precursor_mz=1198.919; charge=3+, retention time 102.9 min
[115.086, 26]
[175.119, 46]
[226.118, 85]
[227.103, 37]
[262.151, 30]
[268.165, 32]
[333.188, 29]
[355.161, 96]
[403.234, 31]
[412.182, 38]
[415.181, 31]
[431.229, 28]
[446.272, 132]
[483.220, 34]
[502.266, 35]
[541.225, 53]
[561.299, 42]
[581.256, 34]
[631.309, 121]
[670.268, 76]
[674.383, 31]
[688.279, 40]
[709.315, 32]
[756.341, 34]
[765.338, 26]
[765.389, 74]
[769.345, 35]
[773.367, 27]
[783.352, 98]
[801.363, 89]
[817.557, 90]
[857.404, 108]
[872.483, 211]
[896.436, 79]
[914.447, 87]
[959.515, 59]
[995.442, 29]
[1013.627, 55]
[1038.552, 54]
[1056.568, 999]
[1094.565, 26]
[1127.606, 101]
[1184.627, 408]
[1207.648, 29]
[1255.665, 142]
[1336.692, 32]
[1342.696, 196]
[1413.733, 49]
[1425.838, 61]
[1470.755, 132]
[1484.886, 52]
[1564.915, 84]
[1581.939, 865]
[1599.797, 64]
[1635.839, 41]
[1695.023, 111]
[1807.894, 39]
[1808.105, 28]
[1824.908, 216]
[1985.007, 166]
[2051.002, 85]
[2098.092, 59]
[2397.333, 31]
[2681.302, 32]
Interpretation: EGSLGDELLPLGYAEPEPQEGASAGAPSPTLDLASR, 0.99
PTMs: none
Calculated mass: 3593.7373 Da
Matched intensity: 66%
Cleavages seen: 21 of 35
Source protein: Potassium channel tetramerization domain containing 12 (Kctd12, A0A8I5Y7I2)
Protein positions: 151-186
Neutral mass: 3593.735 Da
Residues the ladder does not order: E1-E7, P10-E15, P16-E17, P18-Q19, P29-T30
Matched peaks:
* 175.119 = y1
* 226.118 = int PQ
* 227.103 = int EP
* 262.151 = y2
* 268.165 = int PLG
* 333.188 = y3
* 355.161 = int EPQ
* 412.182 = int PQEG
* 415.181 = int LGDE
* 431.229 = int PLGY
* 446.272 = y4
* 483.220 = int PQEGA
* 502.266 = int PLGYA
* 541.225 = b6-H2O
* 561.299 = y5
* 581.256 = int PEPQE
* 631.309 = int PLGYAE
* 670.268 = b7-H2O
* 674.383 = y6
* 688.279 = b7
* 773.367 = a8
* 783.352 = b8-H2O
* 801.363 = b8
* 872.483 = y8
* 896.436 = b9-H2O
* 914.447 = b9
* 959.515 = y9
* 1038.552 = y10-H2O
* 1056.568 = y10
* 1127.606 = y11
* 1184.627 = y12
* 1255.665 = y13
* 1342.696 = y14
* 1413.733 = y15
* 1470.755 = y16
* 1599.797 = y17
* 1807.894 = y19-NH3
* 1824.908 = y19
* 2051.002 = y21
* 2681.302 = y27

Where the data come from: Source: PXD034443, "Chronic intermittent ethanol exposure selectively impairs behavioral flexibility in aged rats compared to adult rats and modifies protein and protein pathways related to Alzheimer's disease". This one is from Rattus norvegicus. Sample details: material: hippocampus; time: young adult (8 weeks old at start); tmt mix: ethanol gavage and water gavage rats; fraction: 6. The proteins were cleaved with trypsin. Instrument | Q Exactive HF.